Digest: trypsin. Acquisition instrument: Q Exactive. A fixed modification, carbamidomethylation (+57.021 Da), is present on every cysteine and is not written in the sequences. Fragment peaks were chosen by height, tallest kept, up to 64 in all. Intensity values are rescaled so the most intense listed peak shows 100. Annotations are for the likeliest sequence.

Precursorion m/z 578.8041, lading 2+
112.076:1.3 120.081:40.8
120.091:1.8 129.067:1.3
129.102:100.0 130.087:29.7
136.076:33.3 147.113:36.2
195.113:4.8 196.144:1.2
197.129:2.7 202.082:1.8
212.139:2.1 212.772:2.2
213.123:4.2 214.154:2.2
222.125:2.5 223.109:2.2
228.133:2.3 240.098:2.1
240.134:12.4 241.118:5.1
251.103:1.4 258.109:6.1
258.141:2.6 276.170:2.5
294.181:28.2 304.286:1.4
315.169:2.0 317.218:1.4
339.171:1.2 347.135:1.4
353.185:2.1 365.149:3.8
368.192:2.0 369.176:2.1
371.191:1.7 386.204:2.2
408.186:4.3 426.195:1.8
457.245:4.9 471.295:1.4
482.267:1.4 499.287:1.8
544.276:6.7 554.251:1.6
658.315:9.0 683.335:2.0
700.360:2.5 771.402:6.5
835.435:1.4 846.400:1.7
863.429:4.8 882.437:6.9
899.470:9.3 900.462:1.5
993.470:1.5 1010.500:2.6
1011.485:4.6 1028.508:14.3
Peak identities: nothing assigned
Best match: no peptide assigned